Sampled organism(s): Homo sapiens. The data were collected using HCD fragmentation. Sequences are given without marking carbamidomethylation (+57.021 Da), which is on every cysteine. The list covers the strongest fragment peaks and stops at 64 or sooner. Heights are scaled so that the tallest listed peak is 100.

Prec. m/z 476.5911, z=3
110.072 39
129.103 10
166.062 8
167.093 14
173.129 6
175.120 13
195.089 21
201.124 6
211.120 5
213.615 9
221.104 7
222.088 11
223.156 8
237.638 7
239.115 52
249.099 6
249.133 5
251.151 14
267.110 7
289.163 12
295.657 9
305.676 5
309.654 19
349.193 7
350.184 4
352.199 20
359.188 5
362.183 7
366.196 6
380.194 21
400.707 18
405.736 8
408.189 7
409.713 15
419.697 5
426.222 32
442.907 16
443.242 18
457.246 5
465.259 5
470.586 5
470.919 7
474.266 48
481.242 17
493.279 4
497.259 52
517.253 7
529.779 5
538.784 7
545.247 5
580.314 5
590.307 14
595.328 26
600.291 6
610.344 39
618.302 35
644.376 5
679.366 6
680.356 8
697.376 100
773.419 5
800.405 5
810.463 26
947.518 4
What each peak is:
- y1, 175.120
- y2, 289.163
- y3, 426.222
- y3++, 213.615
- y4, 497.259
- y4++, 249.133
- y5, 610.344
- y5++, 305.676
- y6, 697.376
- y6++, 349.193
- y7, 810.463
- y7++, 405.736
- y8, 947.518
- y8++, 474.266
- y9++, 538.784
- y10++, 595.328
- y11+++, 442.907
- b2, 239.115
- b3, 352.199
- b4, 481.242
- b5, 618.302
- b5++, 309.654
- b6++, 366.196
- b7++, 409.713
- y6-H2O, 679.366
- y6-NH3, 680.356
- y8-H2O++, 465.259
- y9-H2O++, 529.779
- b2-H2O, 221.104
- b5-H2O, 600.291
- b7-H2O, 800.405
- b7-H2O++, 400.707
- b8-H2O++, 457.246
- a2, 211.120
- a5, 590.307
- precursor-H2O+++, 470.586
- precursor-NH3+++, 470.919
- internal LS-CO, 173.129
- internal LS, 201.124
- internal HL-CO, 223.156
- internal EH-H2O, 249.099
- internal HL, 251.151
- internal EH, 267.110
- internal HLE-H2O, 362.183
- internal HLE, 380.194
- internal LEHL, 493.279
- internal HLEH, 517.253
- imm(H), 110.072
- y11+++ iso1, 443.242
Likeliest peptide: THLEHLSLAHNR 99%
Modified residues: none; Formula: C61H98N22O18; Calculated monoisotopic mass: 1426.7429 Da; Share of listed intensity explained: 87%; Source protein: Transforming growth factor beta activator LRRC32 (LRRC32, Q14392); Residues: 97-108; Protein's organism: Homo sapiens; Residues the ladder does not order: none